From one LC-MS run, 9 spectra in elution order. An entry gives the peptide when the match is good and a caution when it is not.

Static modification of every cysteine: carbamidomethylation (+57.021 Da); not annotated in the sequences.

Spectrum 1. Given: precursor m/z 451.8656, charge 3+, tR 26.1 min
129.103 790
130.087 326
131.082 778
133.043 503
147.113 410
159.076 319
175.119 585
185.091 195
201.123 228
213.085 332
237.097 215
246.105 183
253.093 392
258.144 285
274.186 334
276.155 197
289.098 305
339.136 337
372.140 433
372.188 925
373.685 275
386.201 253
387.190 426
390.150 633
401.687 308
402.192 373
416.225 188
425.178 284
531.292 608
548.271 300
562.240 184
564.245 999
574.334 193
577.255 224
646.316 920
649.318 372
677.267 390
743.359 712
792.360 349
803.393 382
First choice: DHHTADLCQQ[Deamidated]K
Probability correct: 0.95
Mods: deamidation on Q10; Bonds covered: 8 of 10; Taxon: Rattus norvegicus
Assignments:
mz,ion
147.113,y1 +K
276.155,y2 +Q[Deamidated]
564.245,y4 +CQ
792.360,y6 +DL
253.093,b2 +DH
390.150,b3 +H
246.105,b4^2 +T
562.240,b5 +A
677.267,b6 +D
339.136,b6^2
129.103,y1-H2O
130.087,y1-NH3
258.144,y2-H2O
387.190,y3-NH3
372.140,b3-H2O
237.097,b4-H2O^2
425.178,internal-HTAD
133.043,imm. C(cam)

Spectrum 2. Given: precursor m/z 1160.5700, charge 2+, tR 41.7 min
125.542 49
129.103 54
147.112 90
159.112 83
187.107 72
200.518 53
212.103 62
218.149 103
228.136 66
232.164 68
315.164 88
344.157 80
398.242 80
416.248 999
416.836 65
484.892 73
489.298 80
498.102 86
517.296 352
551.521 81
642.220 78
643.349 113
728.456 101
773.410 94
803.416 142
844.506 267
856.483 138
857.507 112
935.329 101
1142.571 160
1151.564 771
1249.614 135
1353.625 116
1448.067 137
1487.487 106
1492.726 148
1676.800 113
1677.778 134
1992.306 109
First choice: SVQTNLGQNQGSSSQNTATPTAK picked at isotope +1
Probability correct: 0.70
Alternatives: SVQTNLGQN[Deamidated]QGSSSQNTATPTAK, 0.10; something unlisted, 0.20
The extra dalton could be deamidation or an isotope peak.
Assignments, assuming the first:
mz,ion
147.112,y1 +K
218.149,y2 +A
416.248,y4 +PT
517.296,y5 +T
803.416,y8 +NTA
1249.614,y13
1676.800,y17
187.107,b2 +SV
315.164,b3 +Q
643.349,b6 +TNL
129.103,y1-H2O
398.242,y4-H2O
159.112,a2
1151.564,precursor-NH3^2
344.157,internal-QTN

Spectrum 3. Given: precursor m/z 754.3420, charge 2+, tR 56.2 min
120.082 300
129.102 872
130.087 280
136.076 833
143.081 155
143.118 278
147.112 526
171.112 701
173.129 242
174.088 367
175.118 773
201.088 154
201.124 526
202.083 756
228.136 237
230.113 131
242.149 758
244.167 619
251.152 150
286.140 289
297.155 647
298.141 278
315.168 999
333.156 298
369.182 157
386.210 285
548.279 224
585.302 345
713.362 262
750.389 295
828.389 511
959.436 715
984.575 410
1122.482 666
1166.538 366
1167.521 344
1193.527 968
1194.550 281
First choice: NSIAYMDQAN[Ammonia-loss]GNVK
Probability correct: 0.35
Alternatives: NSIAYMDQANGN[Ammonia-loss]VK, 0.35; something unlisted, 0.30
Too few site-determining ions to place the modification firmly.
Assignments, assuming the first:
mz,ion
147.112,y1 +K
585.302,y6
713.362,y7 +Q
828.389,y8 +D
959.436,y9 +M
1122.482,y10 +Y
1193.527,y11 +A
202.083,b2 +NS
315.168,b3 +I
386.210,b4 +A
129.102,y1-H2O
130.087,y1-NH3
297.155,b3-H2O
298.141,b3-NH3
369.182,b4-NH3
174.088,a2
173.129,internal-SI-CO
201.124,internal-SI
136.076,imm. Y

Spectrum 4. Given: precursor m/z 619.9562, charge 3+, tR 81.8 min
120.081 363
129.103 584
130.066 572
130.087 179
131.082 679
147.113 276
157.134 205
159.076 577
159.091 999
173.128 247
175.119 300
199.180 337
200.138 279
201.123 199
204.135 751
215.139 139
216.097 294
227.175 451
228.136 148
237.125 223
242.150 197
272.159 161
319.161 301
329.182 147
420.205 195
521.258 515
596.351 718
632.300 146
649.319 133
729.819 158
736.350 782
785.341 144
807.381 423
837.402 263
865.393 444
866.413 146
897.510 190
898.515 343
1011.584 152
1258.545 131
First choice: SALQSINEWASQTTDGK plus a sodium ion in place of a proton (+21.982 Da), site not determined
Probability correct: 0.90
Taxon: Rattus norvegicus
Assignments:
mz,ion
147.113,y1 +K
204.135,y2 +G
319.161,y3 +D
420.205,y4 +T
521.258,y5 +T
649.319,y6 +Q
736.350,y7 +S
807.381,y8 +A
1258.545,y11 +NE[Cation:Na]W
729.819,y13^2 +SI
159.076,b2 +SA
272.159,b3 +L
865.393,b8
129.103,y1-H2O
130.087,y1-NH3
632.300,y6-NH3
785.341,y14-NH3^2
131.082,a2
837.402,a8
173.128,internal-SI-CO
200.138,internal-IN-CO
201.123,internal-SI
216.097,internal-QS
228.136,internal-IN
242.150,internal-LQ
329.182,internal-LQS
159.091,imm. W

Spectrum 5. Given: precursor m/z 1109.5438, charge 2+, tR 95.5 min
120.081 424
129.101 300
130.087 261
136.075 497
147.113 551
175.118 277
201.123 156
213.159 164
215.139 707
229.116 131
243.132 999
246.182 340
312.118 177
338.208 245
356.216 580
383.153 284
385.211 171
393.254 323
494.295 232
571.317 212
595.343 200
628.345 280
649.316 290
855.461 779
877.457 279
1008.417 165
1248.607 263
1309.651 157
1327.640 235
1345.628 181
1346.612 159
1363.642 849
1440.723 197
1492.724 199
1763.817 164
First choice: EILVGDVGQTVDDPYTTFVK with a sodium ion in place of a proton (+21.982 Da); the site is not settled
Probability correct: 0.90
Assignments:
mz,ion
147.113,y1 +K
246.182,y2 +V
393.254,y3 +F
494.295,y4 +T
595.343,y5 +T
855.461,y7 +PY
1763.817,y16
243.132,b2 +EI
356.216,b3 +L
649.316,b6 +VGD[Cation:Na]
1248.607,b12
1363.642,b13 +D
129.101,y1-H2O
130.087,y1-NH3
338.208,b3-H2O
1345.628,b13-H2O
1346.612,b13-NH3
215.139,a2
201.123,internal-TV
213.159,internal-LV
120.081,imm. F
136.075,imm. Y

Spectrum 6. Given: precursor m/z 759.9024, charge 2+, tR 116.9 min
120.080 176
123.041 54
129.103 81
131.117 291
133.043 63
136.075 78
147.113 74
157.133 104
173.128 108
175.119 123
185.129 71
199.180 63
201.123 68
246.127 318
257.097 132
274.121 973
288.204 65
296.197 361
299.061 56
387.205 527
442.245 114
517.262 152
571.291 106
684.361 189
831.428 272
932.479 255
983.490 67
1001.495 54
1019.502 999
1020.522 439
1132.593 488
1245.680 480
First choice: LCLISTFLED[Dehydrated]GIR
Probability correct: 0.85
Alternatives: something unlisted, 0.15
Mods: dehydration on D10; Bonds covered: 10 of 12; Taxon: Rattus norvegicus
Assignments:
mz,ion
175.119,y1 +R
288.204,y2 +I
442.245,y4 +D[Dehydrated]G
571.291,y5 +E
684.361,y6 +L
831.428,y7 +F
932.479,y8 +T
1019.502,y9 +S
1132.593,y10 +I
1245.680,y11 +L
274.121,b2 +LC
387.205,b3 +L
1001.495,y9-H2O
246.127,a2
173.128,internal-IS-CO
201.123,internal-IS
120.080,imm. F
133.043,imm. C(cam)

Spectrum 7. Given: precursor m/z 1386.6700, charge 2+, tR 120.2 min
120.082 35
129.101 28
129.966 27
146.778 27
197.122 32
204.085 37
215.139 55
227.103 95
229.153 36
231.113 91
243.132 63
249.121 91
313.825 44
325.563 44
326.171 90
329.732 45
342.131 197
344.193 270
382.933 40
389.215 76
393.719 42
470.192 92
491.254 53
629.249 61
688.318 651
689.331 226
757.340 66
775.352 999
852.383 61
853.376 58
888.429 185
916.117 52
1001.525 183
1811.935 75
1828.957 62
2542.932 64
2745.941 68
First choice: FTLEPEDQGPLDIEWLISPSDNQK picked at isotope +1
Probability correct: 0.85
Alternatives: something unlisted, 0.15
Mods: none; Bonds covered: 8 of 23; Taxon: Rattus norvegicus
Assignments:
mz,ion
389.215,y3 +NQK
688.318,y6 +PSD
775.352,y7 +S
888.429,y8 +I
1001.525,y9 +L
1811.935,y16
249.121,b2 +FT
491.254,b4 +LE
129.101,y1-H2O
757.340,y7-H2O
231.113,b2-H2O
344.193,b3-H2O
215.139,internal-TL
227.103,internal-EP
243.132,internal-LE
326.171,internal-PLD
342.131,internal-PED
120.082,imm. F

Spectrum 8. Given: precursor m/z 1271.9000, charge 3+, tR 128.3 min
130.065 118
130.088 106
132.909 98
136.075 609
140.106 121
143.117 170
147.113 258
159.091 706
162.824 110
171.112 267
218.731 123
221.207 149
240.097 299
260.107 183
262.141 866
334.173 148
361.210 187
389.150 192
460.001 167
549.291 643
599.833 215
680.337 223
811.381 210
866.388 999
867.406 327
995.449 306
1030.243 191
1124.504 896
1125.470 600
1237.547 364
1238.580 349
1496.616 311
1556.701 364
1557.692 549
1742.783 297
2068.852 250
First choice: VAYTEADYYHTELWMEQALMQLEEGEMSTVDK picked at isotope +3
Probability correct: 0.80
Alternatives: something unlisted, 0.20
Assignments:
mz,ion
147.113,y1 +K
262.141,y2 +D
361.210,y3 +V
549.291,y5 +ST
680.337,y6 +M
866.388,y8 +GE
995.449,y9 +E
1237.547,y11 +LE
171.112,b2 +VA
334.173,b3 +Y
1556.701,b13
1742.783,b14 +W
130.088,y1-NH3
1557.692,b26-NH3^2
143.117,a2
260.107,internal-MQ
389.150,internal-MEQ
136.075,imm. Y
159.091,imm. W

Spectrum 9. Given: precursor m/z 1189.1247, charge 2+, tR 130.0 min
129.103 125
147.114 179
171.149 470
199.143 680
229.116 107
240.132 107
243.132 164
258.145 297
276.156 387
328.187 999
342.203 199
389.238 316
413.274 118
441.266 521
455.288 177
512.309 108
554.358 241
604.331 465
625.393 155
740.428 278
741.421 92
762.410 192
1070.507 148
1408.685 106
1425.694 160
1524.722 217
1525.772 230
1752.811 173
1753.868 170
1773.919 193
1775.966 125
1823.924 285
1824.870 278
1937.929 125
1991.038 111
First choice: VVELLADIVQNISLEDSQIEK + a sodium ion in place of a proton (+21.982 Da) (site open)
Probability correct: 0.90
Taxon: Rattus norvegicus
Assignments:
mz,ion
147.114,y1 +K
276.156,y2 +E
389.238,y3 +I
604.331,y5 +SQ
1070.507,y9
1425.694,y12 +QNI
1524.722,y13 +V
1823.924,y16 +ADI
199.143,b2 +VV
328.187,b3 +E
441.266,b4 +L
554.358,b5 +L
625.393,b6 +A
740.428,b7 +D
1773.919,b16
129.103,y1-H2O
258.145,y2-H2O
171.149,a2
413.274,a4
243.132,internal-EL
342.203,internal-VEL
455.288,internal-VELL

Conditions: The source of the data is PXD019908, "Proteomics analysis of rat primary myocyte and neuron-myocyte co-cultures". The origin of the sample is Rattus norvegicus. The study asks how sympathetic neurons affect cardiomyocyte network dynamics and conduction, using neonatal rat cardiomyocyte monocultures and sympathetic stellate neuron–cardiomyocyte co-cultures. Label-free proteomics compared co-cultures with myocyte monocultures. Only the co-culture runs are in this set. Sample details: material: neonatal cardiomyocyte and sympathetic neuron co-culture cells; treatment: co-culture with sympathetic stellate neurons. Protein cleavage by trypsin. Instrument: Q Exactive.